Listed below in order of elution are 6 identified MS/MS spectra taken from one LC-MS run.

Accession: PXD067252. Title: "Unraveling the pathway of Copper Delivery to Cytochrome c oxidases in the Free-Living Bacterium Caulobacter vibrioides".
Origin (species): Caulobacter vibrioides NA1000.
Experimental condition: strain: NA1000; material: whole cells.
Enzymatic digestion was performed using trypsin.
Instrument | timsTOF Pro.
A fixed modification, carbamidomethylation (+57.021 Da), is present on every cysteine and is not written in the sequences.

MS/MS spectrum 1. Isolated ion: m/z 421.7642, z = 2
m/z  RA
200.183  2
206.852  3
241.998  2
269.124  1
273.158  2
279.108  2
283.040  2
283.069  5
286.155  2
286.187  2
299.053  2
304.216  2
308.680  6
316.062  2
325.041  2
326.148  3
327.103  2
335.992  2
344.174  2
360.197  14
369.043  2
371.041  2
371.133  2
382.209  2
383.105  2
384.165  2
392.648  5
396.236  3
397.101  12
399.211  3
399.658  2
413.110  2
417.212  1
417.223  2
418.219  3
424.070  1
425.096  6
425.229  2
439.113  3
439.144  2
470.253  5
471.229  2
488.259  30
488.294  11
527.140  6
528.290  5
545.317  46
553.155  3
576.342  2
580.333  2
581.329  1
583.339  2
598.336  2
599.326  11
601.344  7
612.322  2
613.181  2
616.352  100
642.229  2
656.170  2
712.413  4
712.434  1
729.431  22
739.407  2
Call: LLAGGQRK
How sure: 98%
Taxon: Caulobacter vibrioides
Peak labels: y5++ at 273.158 | y2-NH3 at 286.187 | y6++ at 308.680 | int(GGQR) at 399.211 | y4 at 488.294 | y5-NH3 at 528.290 | y5 at 545.317 | y6-NH3 at 599.326 | y6 at 616.352 | y7-NH3 at 712.413 | y7 at 729.431

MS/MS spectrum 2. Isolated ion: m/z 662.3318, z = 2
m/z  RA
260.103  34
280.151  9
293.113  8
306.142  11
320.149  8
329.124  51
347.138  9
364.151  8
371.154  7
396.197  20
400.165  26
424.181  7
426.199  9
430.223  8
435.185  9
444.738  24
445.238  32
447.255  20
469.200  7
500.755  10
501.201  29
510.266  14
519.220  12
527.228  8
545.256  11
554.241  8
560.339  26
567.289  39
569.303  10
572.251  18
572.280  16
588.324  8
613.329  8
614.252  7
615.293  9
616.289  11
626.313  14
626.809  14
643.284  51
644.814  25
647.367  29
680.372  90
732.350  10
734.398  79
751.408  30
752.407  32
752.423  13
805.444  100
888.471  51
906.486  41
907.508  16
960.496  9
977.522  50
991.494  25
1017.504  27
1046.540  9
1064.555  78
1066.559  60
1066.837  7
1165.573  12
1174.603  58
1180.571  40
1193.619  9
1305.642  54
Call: MQSATASSLNSVK
How sure: 99%
Taxon: Caulobacter vibrioides
Peak labels: b2 at 260.103 | b3-H2O at 329.124 | b3 at 347.138 | b4-H2O at 400.165 | y4-NH3 at 430.223 | y9-H2O++ at 444.738 | y9-NH3++ at 445.238 | y4 at 447.255 | b5 at 519.220 | y5 at 560.339 | b6-H2O at 572.251 | y6 at 647.367 | y7 at 734.398 | y8 at 805.444 | y9-H2O at 888.471 | y9 at 906.486 | y10-NH3 at 960.496 | y10 at 977.522 | y11-H2O at 1046.540 | y11 at 1064.555 | y12-H2O at 1174.603
Probably mixed in: AAYEHAIATGYR, charge 2, m/z 661.83; its peaks: b3 at 306.142 | b4 at 435.185 | y5 at 567.289 | b6 at 643.284 | y6 at 680.372 | y7 at 751.408 | y9 at 1017.504 | y10 at 1180.571

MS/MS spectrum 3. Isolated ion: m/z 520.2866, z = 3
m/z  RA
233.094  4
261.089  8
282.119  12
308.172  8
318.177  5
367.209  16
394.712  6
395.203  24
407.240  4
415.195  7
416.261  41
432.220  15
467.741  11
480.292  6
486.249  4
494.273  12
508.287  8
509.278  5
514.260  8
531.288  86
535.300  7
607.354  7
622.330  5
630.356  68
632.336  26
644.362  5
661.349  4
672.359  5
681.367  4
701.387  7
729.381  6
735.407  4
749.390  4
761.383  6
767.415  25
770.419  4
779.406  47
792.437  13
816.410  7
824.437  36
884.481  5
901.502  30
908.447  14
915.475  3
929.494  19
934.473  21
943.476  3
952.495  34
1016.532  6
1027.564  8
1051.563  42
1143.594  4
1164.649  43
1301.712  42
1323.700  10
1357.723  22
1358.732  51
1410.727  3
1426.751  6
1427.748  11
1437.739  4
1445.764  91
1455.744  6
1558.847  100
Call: LSGHLVQGHVDGLAR
How sure: 99%
Taxon: Caulobacter vibrioides
Peak labels: int(SGH) at 282.119 | int(GHL) at 308.172 | a4 at 367.209 | b4 at 395.203 | int(GHLV) at 407.240 | y4 at 416.261 | y9-H2O++ at 467.741 | a5 at 480.292 | b5 at 508.287 | y5-NH3 at 514.260 | y5 at 531.288 | b6 at 607.354 | y6 at 630.356 | b7 at 735.407 | y7 at 767.415 | b8 at 792.437 | y8 at 824.437 | a9 at 901.502 | b9 at 929.494 | y9 at 952.495 | y10 at 1051.563 | b11 at 1143.594 | y11 at 1164.649 | y12 at 1301.712 | y13 at 1358.732 | y14-H2O at 1427.748 | y14 at 1445.764 | parent at 1558.847
Probably mixed in: MEFTVNNGK, charge 2, m/z 520.25; its peaks: b2 at 261.089 | y3 at 318.177 | y4 at 432.220 | y6 at 632.336 | y7 at 779.406 | y8 at 908.447

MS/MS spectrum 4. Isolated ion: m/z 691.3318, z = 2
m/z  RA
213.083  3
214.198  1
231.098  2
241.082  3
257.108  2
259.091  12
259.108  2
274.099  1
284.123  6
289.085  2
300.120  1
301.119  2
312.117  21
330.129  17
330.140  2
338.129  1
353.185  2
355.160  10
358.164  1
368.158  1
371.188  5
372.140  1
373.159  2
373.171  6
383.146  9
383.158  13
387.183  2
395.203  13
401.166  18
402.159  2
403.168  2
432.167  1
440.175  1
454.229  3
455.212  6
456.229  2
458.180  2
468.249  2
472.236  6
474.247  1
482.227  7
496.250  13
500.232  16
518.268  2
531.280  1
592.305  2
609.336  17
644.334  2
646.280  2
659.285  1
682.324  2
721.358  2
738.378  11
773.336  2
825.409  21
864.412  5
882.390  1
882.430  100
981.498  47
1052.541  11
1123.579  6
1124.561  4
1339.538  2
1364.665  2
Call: EEAAVGSELTGYR
How sure: 99%
Taxon: Caulobacter vibrioides
Peak labels: a2 at 231.098 | b2-H2O at 241.082 | b2 at 259.091 | b3-H2O at 312.117 | b3 at 330.129 | a4 at 373.171 | b4-H2O at 383.158 | y3 at 395.203 | b4 at 401.166 | a5 at 472.236 | b5-H2O at 482.227 | y4 at 496.250 | b5 at 500.232 | y5-NH3 at 592.305 | y5 at 609.336 | parent-H2O++ at 682.324 | y6-NH3 at 721.358 | y6 at 738.378 | b8 at 773.336 | y7 at 825.409 | y8-H2O at 864.412 | y8 at 882.430 | y9 at 981.498 | y10 at 1052.541 | y11 at 1123.579

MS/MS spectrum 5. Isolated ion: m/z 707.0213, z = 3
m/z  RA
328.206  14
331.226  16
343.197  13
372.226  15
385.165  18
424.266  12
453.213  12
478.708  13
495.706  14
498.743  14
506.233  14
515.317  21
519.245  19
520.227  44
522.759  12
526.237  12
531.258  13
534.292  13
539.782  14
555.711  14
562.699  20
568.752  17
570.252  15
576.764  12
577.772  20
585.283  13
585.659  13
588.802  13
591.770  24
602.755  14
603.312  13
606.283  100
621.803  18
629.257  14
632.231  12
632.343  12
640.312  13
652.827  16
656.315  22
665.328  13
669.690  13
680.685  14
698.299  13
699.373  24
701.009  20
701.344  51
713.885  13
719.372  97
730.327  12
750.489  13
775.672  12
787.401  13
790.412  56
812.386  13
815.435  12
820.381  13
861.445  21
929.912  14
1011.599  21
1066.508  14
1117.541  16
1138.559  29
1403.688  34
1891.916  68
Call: QVDM(ox)TRPETLAAAISDQTR
How sure: 90%
Taxon: Caulobacter vibrioides
Peak labels: int(AAIS) at 343.197 | b8-NH3++ at 478.708 | y4 at 519.245 | b10-H2O++ at 585.283 | y5 at 606.283 | b12-H2O++ at 656.315 | b12++ at 665.328 | parent-H2O+++ at 701.009 | parent-NH3+++ at 701.344 | y6 at 719.372 | b6-NH3 at 730.327 | y7 at 790.412 | y15++ at 815.435 | y8 at 861.445 | y17 at 1891.916

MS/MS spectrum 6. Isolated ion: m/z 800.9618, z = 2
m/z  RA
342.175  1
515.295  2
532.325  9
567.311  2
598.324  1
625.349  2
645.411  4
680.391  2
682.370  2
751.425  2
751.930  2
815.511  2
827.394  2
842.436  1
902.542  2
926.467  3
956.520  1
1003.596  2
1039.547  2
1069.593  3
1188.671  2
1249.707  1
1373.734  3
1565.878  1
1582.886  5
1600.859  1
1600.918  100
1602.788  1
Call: VKGQGQTSGIIPFIR
How sure: 99%
Taxon: Caulobacter vibrioides
Peak labels: y4-NH3 at 515.295 | y4 at 532.325 | b6 at 598.324 | y5 at 645.411 | y14++ at 751.425 | y14++ 13C at 751.930 | y7 at 815.511 | y8 at 902.542 | b10 at 956.520 | y9 at 1003.596 | b11 at 1069.593 | y11 at 1188.671 | y13 at 1373.734 | parent at 1600.918